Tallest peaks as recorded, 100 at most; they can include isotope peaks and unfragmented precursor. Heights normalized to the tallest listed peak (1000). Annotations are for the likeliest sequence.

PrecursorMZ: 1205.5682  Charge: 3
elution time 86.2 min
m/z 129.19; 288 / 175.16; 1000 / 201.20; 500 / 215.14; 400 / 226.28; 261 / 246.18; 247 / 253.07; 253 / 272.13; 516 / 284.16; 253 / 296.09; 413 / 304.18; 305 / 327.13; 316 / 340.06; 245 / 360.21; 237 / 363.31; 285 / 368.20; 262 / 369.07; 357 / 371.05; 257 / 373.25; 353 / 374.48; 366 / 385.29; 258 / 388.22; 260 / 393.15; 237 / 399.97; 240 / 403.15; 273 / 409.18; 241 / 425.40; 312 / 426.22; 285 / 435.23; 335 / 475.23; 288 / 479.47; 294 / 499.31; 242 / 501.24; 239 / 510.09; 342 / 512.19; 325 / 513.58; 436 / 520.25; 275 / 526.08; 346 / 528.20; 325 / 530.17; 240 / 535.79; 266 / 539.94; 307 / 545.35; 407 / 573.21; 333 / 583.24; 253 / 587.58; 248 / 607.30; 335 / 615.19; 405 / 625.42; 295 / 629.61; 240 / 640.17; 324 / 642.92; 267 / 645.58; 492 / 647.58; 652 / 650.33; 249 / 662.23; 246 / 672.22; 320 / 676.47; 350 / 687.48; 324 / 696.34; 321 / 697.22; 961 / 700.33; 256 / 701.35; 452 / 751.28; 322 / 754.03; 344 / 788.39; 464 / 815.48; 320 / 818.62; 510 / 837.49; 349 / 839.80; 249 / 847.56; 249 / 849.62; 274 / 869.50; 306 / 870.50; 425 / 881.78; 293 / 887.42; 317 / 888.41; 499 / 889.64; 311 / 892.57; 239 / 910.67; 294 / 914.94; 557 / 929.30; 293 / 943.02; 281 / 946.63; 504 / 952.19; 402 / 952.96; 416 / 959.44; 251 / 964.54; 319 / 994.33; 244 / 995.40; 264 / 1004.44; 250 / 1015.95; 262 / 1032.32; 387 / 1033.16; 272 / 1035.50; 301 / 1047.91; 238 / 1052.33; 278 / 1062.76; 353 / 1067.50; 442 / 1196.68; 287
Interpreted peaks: 175.16 is y1; 304.18 is y2; 545.35 is y4; 837.49 is y6; 1067.50 is y8; 528.20 is b4; 700.33 is b6; 479.47 is b9²⁺; 583.24 is b11²⁺; 754.03 is b14²⁺; 818.62 is b15²⁺; 946.63 is b18²⁺
Possible sequences:
1. DKHM[+15.9949]TADAAAHEVIEGQATALEELDDEYLKER (prob. 0.99)
Calculated monoisotopic mass: 3613.6842 Da; Precursor mass error: -0.4 ppm; Explained intensity: 15%; Bond coverage: 12 of 31; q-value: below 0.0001; Measured neutral mass: 3613.683 Da; Residues the ladder does not order: D1-M4, T5-A6, D7-A9, A10-H11, E12-I14, G16-A18, T19-L24, E27-Y28, L29-K30

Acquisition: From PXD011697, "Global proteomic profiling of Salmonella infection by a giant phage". Sample from Salmonella phage SPN3US. Sample conditions: material: cells; medium: M9CA medium with glucose. For digestion, trypsin was used. Instrument of acquisition: Orbitrap Fusion Lumos. The fragment scans are low resolution (about ±0.5 m/z).